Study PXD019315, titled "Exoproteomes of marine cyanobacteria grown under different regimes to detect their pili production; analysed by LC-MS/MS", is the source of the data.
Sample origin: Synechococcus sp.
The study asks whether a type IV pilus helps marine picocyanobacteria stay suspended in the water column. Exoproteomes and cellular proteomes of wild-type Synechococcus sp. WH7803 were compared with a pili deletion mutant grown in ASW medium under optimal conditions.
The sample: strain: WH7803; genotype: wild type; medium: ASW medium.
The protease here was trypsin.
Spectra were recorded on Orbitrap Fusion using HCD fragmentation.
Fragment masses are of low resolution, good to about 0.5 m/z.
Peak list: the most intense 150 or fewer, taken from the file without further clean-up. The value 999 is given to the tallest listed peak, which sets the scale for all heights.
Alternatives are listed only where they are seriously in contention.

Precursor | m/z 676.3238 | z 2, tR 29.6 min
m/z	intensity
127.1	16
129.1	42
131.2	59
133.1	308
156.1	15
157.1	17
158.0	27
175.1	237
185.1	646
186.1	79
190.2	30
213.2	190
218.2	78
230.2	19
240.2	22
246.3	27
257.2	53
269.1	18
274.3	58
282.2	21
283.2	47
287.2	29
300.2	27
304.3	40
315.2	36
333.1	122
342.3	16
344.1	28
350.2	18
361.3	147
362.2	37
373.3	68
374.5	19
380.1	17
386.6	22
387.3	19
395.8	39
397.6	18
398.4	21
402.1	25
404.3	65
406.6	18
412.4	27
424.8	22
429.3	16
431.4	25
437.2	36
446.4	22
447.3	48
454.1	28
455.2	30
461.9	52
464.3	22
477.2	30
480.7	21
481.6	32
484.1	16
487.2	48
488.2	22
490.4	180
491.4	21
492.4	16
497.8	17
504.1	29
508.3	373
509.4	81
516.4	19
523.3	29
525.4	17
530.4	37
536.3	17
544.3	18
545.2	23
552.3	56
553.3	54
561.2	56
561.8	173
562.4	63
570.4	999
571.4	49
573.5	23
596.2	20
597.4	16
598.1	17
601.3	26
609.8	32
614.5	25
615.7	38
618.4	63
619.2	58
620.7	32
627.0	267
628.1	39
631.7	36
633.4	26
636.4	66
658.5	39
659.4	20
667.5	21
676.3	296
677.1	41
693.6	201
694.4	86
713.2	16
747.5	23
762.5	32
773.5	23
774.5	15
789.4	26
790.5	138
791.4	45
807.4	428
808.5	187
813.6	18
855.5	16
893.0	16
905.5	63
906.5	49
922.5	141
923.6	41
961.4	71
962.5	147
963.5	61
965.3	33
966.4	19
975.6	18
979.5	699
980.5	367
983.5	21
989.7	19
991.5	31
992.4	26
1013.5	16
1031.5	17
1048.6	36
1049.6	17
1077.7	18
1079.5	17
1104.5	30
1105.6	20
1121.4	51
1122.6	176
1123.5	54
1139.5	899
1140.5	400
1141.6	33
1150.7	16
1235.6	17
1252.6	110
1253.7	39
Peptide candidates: {"VLC[+57.0215]GDNGKFGER": 0.99}
Mods: carbamidomethylation on C3
Chemical formula: C56H90N18O19S
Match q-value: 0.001
Measured neutral mass: 1350.633 Da
Ions assigned: 570.4 (y10²⁺), 1139.5 (y10), 979.5 (y9), 185.1 (a2), 807.4 (y7), 1140.5 (y10+i), 508.3 (y4), 980.5 (y9+i), 627.0 (y11²⁺), 175.1 (y1), 693.6 (y6), 213.2 (b2), 808.5 (y7+i), 490.4 (y9²⁺), 1122.6 (y10-NH3), 962.5 (y9-NH3), 361.3 (y3), 922.5 (y8), 790.5 (y7-NH3), 1252.6 (y11), 694.4 (y6+i), 509.4 (y4+i), 373.3 (b3), 636.4 (y5), 905.5 (y8-NH3), 1123.5 (y10-NH3+i), 791.4 (y7-NH3+i), 923.6 (y8+i), 304.3 (y2), 1253.7 (y11+i), 362.2 (y3+i), 1048.6 (b10), 991.5 (b9), 287.2 (y2-NH3), 789.4 (y7-H2O), 1049.6 (b10+i)